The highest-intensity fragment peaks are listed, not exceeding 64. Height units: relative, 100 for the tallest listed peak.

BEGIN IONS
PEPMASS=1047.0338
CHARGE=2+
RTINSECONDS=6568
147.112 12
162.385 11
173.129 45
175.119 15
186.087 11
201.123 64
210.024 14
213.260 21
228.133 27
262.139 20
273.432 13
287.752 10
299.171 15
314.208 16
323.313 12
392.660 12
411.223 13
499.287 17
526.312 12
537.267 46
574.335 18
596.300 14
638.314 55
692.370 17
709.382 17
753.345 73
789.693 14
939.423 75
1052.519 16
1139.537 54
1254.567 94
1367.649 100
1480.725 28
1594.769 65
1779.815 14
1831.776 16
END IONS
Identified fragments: 147.11 [y(1)], 262.14 [y(2)], 537.27 [y(4)], 638.31 [y(5)], 753.35 [y(6)], 939.42 [y(7)], 1052.52 [y(8)], 1139.54 [y(9)], 1254.57 [y(10)], 1367.65 [y(11)], 1480.73 [y(12)], 1594.77 [y(13)], 201.12 [b(2)], 314.21 [b(3)], 499.29 [b(5)], 411.22 [b(4)-NH3], 596.30 [b(6)-NH3], 709.38 [b(7)-NH3], 173.13 [a(2)], 186.09 [int. NA], 228.13 [int. LN], 299.17 [int. LNA]
Match: SLLNANLLDSLWDTFQN(deam)K (prob. 98%)
Error: +2.6 ppm | Matched intensity: 82% | Cleavages seen: 14 of 17 | Protein match: Collagen alpha-6(VI) chain (COL6A6, A6NMZ7) | Residues: 1274-1291 | Measured neutral mass: 2092.053 Da | Residues whose order the peaks leave open: S1-L2, N4-A5, F15-Q16

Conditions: The sample was sourced from Homo sapiens. Experimental condition: material: lung tissue; clinical group: lung adenocarcinoma tumor; method: nanoLC-MS/MS, Q Exactive Plus, data-dependent, label-free. These are HCD spectra.